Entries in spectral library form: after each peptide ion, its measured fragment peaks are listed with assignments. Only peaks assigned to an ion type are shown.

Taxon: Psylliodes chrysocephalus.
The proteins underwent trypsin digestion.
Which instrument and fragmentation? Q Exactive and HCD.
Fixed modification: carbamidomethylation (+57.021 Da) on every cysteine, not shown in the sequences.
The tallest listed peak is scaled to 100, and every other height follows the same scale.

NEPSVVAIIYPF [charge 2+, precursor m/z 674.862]
102.055 = 2.15% "imm(E)" | 120.081 = 5.71% "imm(F)" | 136.076 = 15.47% "imm(Y)" | 166.086 = 1.73% "y1+" | 185.092 = 1.31% "internal PS" | 185.128 = 1.50% "internal AI"
216.098 = 6.16% "a2+" | 226.083 = 3.72% "b2-H2O+" | 227.176 = 1.30% "internal II" | 233.129 = 2.91% "internal YP-CO" | 244.093 = 7.37% "b2+" | 261.124 = 3.39% "internal YP"
263.139 = 100.00% "y2+" | 266.149 = 3.17% "internal PSV-H2O" | 284.160 = 3.20% "internal PSV" | 284.197 = 1.92% "internal VAI" | 298.213 = 3.02% "internal AII" | 341.145 = 1.53% "b3+"
383.229 = 4.96% "internal PSVV" | 397.282 = 1.44% "internal VAII" | 426.202 = 11.22% "y3+" | 454.267 = 6.96% "internal PSVVA" | 509.237 = 2.07% "b5-H2O+" | 567.351 = 9.11% "internal PSVVAI"
626.317 = 2.25% "b6+" | 680.326 = 2.34% "b7-NH3+" | 697.350 = 5.99% "b7+" | 782.445 = 1.38% "a8+" | 792.427 = 1.80% "b8-H2O+" | 793.411 = 2.35% "b8-NH3+"
810.438 = 7.27% "b8+" | 923.527 = 2.60% "b9+"
Match confidence: 0.99